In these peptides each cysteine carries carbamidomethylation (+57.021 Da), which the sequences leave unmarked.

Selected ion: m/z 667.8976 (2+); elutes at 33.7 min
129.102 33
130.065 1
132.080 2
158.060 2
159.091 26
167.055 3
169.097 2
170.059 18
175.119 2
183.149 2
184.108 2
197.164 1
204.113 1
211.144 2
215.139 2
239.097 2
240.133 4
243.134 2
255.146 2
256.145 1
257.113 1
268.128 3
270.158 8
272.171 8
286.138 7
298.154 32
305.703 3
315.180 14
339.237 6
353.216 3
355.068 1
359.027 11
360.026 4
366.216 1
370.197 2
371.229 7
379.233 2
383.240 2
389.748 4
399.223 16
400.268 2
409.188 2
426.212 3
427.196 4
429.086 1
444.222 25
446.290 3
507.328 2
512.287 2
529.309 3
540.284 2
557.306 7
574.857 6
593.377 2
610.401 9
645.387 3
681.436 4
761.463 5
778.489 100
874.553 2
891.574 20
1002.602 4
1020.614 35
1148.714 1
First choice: WKELPAPIKPR
How sure: 99%
PTMs: none
Formula: C64H103N17O14
Precursor error: -4.8 ppm
Matched intensity: 73%
Backbone bonds with an ion: 9 of 10
Assigned peaks: 159.091 -> imm W, 169.097 -> internal PA, 175.119 -> y_1, 183.149 -> internal LP-CO, 211.144 -> internal LP, 215.139 -> internal EL-CO, 243.134 -> internal EL, 255.146 -> y_2-NH3, 272.171 -> y_2, 298.154 -> b_2-NH3, 305.703 -> y_5²⁺, 315.180 -> b_2, 339.237 -> internal PIK, 353.216 -> internal KEL-H2O, 371.229 -> internal KEL, 379.233 -> internal LPAP, 383.240 -> y_3-NH3, 389.748 -> y_7²⁺, 400.268 -> y_3, 426.212 -> b_3-H2O, 427.196 -> b_3-NH3, 444.222 -> b_3, 446.290 -> y_8²⁺, 507.328 -> internal PAPIK, 529.309 -> a_4, 540.284 -> b_4-NH3, 557.306 -> b_4, 574.857 -> y_10²⁺, 593.377 -> y_5-NH3, 610.401 -> y_5, 681.436 -> y_6, 761.463 -> y_7-NH3, 778.489 -> y_7, 874.553 -> y_8-NH3, 891.574 -> y_8, 1002.602 -> y_9-H2O, 1020.614 -> y_9, 1148.714 -> y_10

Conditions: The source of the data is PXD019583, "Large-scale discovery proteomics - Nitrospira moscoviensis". Species of origin: Nitrospira moscoviensis. Sample details: run type: fraction series; strain: M-1; genome: NZ_CP011801.1; material: cells; medium: NOB mineral salts medium with nitrite; setting: membrane bioreactor, steady state; extract: soluble protein fraction, high pH reversed-phase fractionated; fraction: high pH fraction 6. Protease used: trypsin. The peptides were measured on Q Exactive.